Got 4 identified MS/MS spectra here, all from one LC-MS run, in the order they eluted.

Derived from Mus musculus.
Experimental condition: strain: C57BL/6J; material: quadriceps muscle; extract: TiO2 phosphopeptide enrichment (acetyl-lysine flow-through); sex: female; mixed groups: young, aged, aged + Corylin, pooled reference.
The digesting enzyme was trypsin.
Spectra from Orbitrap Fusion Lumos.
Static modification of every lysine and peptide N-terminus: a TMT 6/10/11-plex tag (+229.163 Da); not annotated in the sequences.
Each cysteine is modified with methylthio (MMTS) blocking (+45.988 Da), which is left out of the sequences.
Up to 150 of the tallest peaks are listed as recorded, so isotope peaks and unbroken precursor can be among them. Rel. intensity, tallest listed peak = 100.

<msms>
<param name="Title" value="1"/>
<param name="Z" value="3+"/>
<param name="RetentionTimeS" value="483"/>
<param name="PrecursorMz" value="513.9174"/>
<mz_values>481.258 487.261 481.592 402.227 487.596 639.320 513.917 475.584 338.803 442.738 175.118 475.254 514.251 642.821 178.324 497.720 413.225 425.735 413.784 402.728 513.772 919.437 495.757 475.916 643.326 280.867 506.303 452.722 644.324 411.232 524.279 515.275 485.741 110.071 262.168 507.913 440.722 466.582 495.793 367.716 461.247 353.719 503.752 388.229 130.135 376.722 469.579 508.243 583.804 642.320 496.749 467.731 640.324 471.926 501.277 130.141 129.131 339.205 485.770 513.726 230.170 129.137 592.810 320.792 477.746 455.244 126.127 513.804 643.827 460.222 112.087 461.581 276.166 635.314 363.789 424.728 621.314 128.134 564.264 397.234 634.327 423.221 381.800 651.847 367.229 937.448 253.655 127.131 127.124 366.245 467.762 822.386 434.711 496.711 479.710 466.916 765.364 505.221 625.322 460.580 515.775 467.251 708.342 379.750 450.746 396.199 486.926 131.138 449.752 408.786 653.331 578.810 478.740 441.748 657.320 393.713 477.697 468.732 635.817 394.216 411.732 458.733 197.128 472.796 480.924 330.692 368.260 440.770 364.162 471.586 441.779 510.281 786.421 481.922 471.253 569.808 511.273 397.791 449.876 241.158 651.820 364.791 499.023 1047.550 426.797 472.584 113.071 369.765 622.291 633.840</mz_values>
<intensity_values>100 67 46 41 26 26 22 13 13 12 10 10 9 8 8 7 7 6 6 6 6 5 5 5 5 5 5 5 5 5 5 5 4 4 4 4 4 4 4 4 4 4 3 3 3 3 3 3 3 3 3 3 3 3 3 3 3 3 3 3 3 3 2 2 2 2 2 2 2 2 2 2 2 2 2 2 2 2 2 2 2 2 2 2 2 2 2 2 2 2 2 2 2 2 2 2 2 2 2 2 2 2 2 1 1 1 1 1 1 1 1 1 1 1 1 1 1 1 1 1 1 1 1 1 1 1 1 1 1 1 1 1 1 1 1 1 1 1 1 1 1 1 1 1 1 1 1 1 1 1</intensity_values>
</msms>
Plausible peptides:
#1 HRPGGS(ph)PEHTR (confidence 0.99)
Mods: phosphorylation on S6
Formula: C58[13C]4H100N22[15N]O21P
Calculated monoisotopic mass: 1538.7306 Da
Cleavages seen: 8 of 10
Source protein: Coiled-coil domain-containing protein 85A (Ccdc85a, Q5SP85)
Residues whose order the peaks leave open: P3-G4, P7-E8
Assigned peaks: 110.07 Imm-H, 112.09 Imm-R-NH3, 126.13 reporter ion, 127.12 reporter ion, 127.13 reporter ion, 128.13 reporter ion, 129.13 reporter ion, 129.14 reporter ion, 130.14 reporter ion, 130.14 reporter ion, 131.14 reporter ion, 175.12 y1, 230.17 whole tag, 253.66 b2-NH3^2, 262.17 b2^2, 276.17 y2, 330.69 b4-NH3^2, 339.21 b4^2, 364.16 internal-PEH, 367.23 b1, 367.72 b5^2, 396.20 y3-NH3, 402.23 b6-H3PO4^2, 402.73 b6-H3PO4^2 iso1, 413.23 y3, 460.22 y9-H3PO4^2, 481.26 precursor-H3PO4^3, 481.59 precursor-H3PO4^3 iso1, 481.92 precursor-H3PO4^3 iso2, 506.30 b2-NH3, 507.91 precursor-H2O^3, 508.24 precursor-H2O^3 iso1, 513.92 precursor^3, 514.25 precursor^3 iso1, 564.26 b8^2, 583.80 b9-H3PO4^2, 621.31 y5-H2O, 622.29 y5-NH3, 634.33 b10-H3PO4^2, 639.32 y5, 640.32 y5 iso1, 708.34 y6-H3PO4, 765.36 y7-H3PO4, 822.39 y8-H3PO4, 919.44 y9-H3PO4

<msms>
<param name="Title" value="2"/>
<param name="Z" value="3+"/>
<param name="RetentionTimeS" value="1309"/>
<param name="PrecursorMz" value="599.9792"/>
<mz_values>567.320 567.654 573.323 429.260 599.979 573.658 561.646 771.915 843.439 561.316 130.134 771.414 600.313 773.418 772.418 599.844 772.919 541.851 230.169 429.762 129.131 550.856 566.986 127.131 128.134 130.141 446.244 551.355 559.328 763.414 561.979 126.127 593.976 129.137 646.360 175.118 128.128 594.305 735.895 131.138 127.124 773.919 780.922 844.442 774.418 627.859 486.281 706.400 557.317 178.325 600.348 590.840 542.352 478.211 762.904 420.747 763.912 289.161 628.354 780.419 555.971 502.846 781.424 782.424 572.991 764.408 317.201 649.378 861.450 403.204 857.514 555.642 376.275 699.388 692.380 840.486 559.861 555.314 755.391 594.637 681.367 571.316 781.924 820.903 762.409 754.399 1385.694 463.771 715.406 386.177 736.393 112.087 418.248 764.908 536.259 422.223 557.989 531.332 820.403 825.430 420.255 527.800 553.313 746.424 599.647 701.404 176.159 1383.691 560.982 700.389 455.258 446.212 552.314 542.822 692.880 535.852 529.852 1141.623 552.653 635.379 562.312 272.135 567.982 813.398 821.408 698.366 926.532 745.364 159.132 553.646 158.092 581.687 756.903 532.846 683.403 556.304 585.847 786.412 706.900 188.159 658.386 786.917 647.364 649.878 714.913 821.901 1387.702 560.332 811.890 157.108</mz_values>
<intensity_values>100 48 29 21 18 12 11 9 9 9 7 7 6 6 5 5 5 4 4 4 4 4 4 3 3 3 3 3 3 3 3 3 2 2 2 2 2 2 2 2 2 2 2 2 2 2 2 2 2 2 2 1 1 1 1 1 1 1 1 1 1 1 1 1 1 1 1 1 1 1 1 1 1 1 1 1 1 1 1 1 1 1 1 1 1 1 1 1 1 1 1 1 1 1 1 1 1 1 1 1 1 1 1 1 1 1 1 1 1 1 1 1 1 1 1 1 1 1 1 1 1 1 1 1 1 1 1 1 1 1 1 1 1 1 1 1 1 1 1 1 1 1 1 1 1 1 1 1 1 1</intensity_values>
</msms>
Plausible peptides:
#1 SELSQS(ph)PKNNR (confidence 0.98)
Mods: phosphorylation on S6
Formula: C66[13C]8H127N20[15N]2O27P
Calculated monoisotopic mass: 1796.9188 Da
Cleavages seen: 8 of 10
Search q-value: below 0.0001
Source protein: Xin actin-binding repeat-containing protein 2 (Xirp2, Q4U4S6)
Residues whose order the peaks leave open: Q5-S6, P7-K8
Assigned peaks: 112.09 Imm-R-NH3, 126.13 reporter ion, 127.12 reporter ion, 127.13 reporter ion, 128.13 reporter ion, 128.13 reporter ion, 129.13 reporter ion, 129.14 reporter ion, 130.13 reporter ion, 130.14 reporter ion, 131.14 reporter ion, 157.11 y1-H2O, 158.09 y1-NH3, 175.12 y1, 230.17 whole tag, 272.14 y2-NH3, 289.16 y2, 317.20 b1, 386.18 y3-NH3, 403.20 y3, 418.25 a2, 420.75 y5-NH3^2, 429.26 y5^2, 429.76 y5^2 iso1, 446.24 b2, 463.77 y6-H3PO4^2, 527.80 y7-H3PO4^2, 531.33 a3, 559.33 b3, 560.33 b3 iso1, 567.32 precursor-H3PO4^3, 567.65 precursor-H3PO4^3 iso1, 571.32 y8-H3PO4^2, 593.98 precursor-H2O^3, 594.31 precursor-H2O^3 iso1, 594.64 precursor-H2O^3 iso2, 599.98 precursor^3, 600.31 precursor^3 iso1, 627.86 y9-H3PO4^2, 646.36 b4, 647.36 b4 iso1, 649.38 b8-H3PO4^2, 649.88 b8-H3PO4^2 iso1, 683.40 internal-PKNN, 692.38 y10-H3PO4^2, 692.88 y10-H3PO4^2 iso1, 698.37 b8^2, 706.40 b9-H3PO4^2, 706.90 b9-H3PO4^2 iso1, 755.39 b9^2, 763.41 b10-H3PO4^2, 763.91 b10-H3PO4^2 iso1, 764.41 b10-H3PO4^2 iso2, 764.91 b10-H3PO4^2 iso3, 840.49 y5-NH3, 843.44 b6-H3PO4, 844.44 b6-H3PO4 iso1, 857.51 y5, 926.53 y6-H3PO4, 1141.62 y8-H3PO4

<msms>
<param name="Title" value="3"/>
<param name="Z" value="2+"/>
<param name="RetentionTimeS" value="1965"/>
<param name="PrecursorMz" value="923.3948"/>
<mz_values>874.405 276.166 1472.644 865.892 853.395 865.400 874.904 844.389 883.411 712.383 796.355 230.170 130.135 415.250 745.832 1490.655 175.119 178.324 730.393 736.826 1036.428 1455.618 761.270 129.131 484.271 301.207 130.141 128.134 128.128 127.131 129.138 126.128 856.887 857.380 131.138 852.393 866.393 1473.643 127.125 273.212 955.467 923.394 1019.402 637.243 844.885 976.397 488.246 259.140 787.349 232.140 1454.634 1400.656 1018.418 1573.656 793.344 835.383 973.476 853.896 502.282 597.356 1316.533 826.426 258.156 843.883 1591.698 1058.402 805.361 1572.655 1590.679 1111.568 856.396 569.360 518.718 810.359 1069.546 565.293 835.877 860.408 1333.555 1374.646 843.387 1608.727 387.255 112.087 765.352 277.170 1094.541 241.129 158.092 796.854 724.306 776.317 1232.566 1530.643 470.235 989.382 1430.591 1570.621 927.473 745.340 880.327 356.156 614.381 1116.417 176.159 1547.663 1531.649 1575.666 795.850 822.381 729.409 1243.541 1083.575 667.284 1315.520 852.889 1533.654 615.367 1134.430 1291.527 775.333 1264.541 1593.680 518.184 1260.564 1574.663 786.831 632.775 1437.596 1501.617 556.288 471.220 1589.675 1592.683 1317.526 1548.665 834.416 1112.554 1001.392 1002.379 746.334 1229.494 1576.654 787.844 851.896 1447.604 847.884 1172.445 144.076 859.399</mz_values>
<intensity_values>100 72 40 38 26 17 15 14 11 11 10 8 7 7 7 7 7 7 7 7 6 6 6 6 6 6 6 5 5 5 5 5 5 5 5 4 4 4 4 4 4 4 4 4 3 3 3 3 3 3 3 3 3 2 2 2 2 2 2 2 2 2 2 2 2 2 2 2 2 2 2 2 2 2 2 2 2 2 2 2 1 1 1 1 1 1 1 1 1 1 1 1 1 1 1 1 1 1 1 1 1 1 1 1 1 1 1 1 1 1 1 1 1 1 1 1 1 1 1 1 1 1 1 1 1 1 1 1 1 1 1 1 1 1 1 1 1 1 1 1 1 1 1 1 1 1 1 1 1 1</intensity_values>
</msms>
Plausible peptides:
#1 ANS(ph)LDNERCPDTR (confidence 0.99)
Mods: phosphorylation on S3
Formula: C66[13C]4H118N22[15N]O29PS2
Calculated monoisotopic mass: 1844.7749 Da
Cleavages seen: 9 of 12
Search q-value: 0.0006
Source protein: Phosphofurin acidic cluster sorting protein 2 (Pacs2, Q3V3Q7)
Residues whose order the peaks leave open: L4-D5, N6-E7, P10-D11
Assigned peaks: 112.09 Imm-R-NH3, 126.13 reporter ion, 127.13 reporter ion, 127.13 reporter ion, 128.13 reporter ion, 128.13 reporter ion, 129.13 reporter ion, 129.14 reporter ion, 130.14 reporter ion, 130.14 reporter ion, 131.14 reporter ion, 158.09 y1-NH3, 175.12 y1, 230.17 whole tag, 258.16 y2-H2O, 259.14 y2-NH3, 273.21 a1, 276.17 y2, 277.17 y2 iso1, 301.21 b1, 387.26 a2, 415.25 b2, 470.24 y4-H2O, 471.22 y4-NH3, 484.27 b3-H3PO4, 488.25 y4, 518.18 internal-RCPD, 518.72 y8^2, 556.29 b8-H3PO4^2, 597.36 b4-H3PO4, 632.78 y10^2, 637.24 y5, 667.28 y11-H3PO4^2, 712.38 b5-H3PO4, 724.31 y12-H3PO4^2, 736.83 b11-H3PO4^2, 775.33 y6-H2O, 776.32 y6-NH3, 787.35 b12-H3PO4^2, 787.84 b12-H3PO4^2 iso1, 793.34 y6, 810.36 b5, 826.43 b6-H3PO4, 874.41 precursor-H3PO4^2, 874.90 precursor-H3PO4^2 iso1, 923.39 precursor^2, 955.47 b7-H3PO4, 1018.42 y8-H2O, 1019.40 y8-NH3, 1036.43 y8, 1111.57 b8-H3PO4, 1134.43 y9-NH3, 1260.56 b9-H3PO4, 1264.54 y10, 1333.56 y11-H3PO4, 1437.60 b10-H2O, 1447.60 y12-H3PO4, 1472.64 b11-H3PO4, 1473.64 b11-H3PO4 iso1, 1570.62 b11

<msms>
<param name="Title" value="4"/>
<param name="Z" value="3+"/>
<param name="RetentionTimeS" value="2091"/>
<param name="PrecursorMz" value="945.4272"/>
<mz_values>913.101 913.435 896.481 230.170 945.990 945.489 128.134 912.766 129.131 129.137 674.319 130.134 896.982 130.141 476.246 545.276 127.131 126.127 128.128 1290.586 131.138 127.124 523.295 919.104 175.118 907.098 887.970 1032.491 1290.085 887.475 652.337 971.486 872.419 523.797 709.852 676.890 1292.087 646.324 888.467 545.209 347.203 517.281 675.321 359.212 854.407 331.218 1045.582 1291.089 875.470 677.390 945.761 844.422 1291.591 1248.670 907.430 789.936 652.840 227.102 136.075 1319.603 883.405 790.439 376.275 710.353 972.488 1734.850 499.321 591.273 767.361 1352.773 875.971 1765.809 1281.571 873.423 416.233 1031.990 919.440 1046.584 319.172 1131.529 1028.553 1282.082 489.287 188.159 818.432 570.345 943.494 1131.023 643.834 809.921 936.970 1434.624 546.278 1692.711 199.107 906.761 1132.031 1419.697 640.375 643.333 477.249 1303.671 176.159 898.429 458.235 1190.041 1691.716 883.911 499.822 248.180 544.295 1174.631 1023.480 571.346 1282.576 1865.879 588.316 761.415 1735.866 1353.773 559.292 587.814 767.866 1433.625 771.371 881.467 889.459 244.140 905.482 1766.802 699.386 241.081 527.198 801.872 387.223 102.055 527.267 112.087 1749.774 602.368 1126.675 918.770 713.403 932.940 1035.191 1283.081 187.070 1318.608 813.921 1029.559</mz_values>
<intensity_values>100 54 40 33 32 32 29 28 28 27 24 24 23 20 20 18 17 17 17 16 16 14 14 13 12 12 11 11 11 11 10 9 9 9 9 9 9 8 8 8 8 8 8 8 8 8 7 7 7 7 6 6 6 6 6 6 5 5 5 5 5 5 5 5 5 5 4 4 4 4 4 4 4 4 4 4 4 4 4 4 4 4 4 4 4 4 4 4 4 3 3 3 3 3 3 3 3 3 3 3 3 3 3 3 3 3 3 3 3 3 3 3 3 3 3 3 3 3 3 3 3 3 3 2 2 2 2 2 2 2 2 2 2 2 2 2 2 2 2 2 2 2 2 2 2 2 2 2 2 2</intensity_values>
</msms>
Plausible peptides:
#1 EGEEPTVYS(ph)DDEEPKDETAR (confidence 0.99)
Mods: phosphorylation on S9
Formula: C110[13C]8H183N26[15N]2O50P
Calculated monoisotopic mass: 2833.2585 Da
Cleavages seen: 16 of 19
Source protein: Membrane-associated progesterone receptor component 1 (Pgrmc1, O55022)
Residues whose order the peaks leave open: Y8-S9, P14-K15, T18-A19
Assigned peaks: 102.06 Imm-E, 112.09 Imm-R-NH3, 126.13 reporter ion, 127.12 reporter ion, 127.13 reporter ion, 128.13 reporter ion, 128.13 reporter ion, 129.13 reporter ion, 129.14 reporter ion, 130.13 reporter ion, 130.14 reporter ion, 131.14 reporter ion, 136.08 Imm-Y, 175.12 y1, 230.17 whole tag, 331.22 a1, 347.20 y3, 359.21 b1, 416.23 b2, 458.24 y4-H2O, 476.25 y4, 477.25 y4 iso1, 517.28 a3, 523.30 y7^2, 523.80 y7^2 iso1, 527.27 b3-H2O, 545.28 b3, 546.28 b3 iso1, 570.35 internal-PKD, 571.35 internal-PKD iso1, 587.81 y8^2, 588.32 y8^2 iso1, 591.27 y5, 643.33 y9-H2O^2, 643.83 y9-H2O^2 iso1, 646.32 a4, 652.34 y9^2, 652.84 y9^2 iso1, 674.32 b4, 675.32 b4 iso1, 699.39 internal-EPKD, 709.85 y10^2, 710.35 y10^2 iso1, 713.40 internal-EEPK, 767.36 y11^2, 767.87 y11^2 iso1, 771.37 b5, 801.87 y12-H3PO4^2, 844.42 a6, 854.41 b6-H2O, 872.42 b6, 873.42 b6 iso1, 883.41 y13-H3PO4^2, 883.91 y13-H3PO4^2 iso1, 912.77 precursor-H3PO4^3, 932.94 y14-H3PO4^2, 943.49 a7, 971.49 b7, 972.49 b7 iso1, 1028.55 y7-NH3, 1029.56 y7-NH3 iso1, 1031.99 y16-H3PO4^2, 1045.58 y7, 1046.58 y7 iso1, 1131.02 b16-H3PO4^2, 1131.53 b16-H3PO4^2 iso1, 1132.03 b16-H3PO4^2 iso2, 1174.63 y8, 1303.67 y9, 1318.61 b10-H3PO4, 1433.63 b11-H3PO4, 1434.62 b11-H3PO4 iso1, 1691.72 b13-H3PO4, 1692.71 b13-H3PO4 iso1, 1765.81 y13-H3PO4, 1766.80 y13-H3PO4 iso1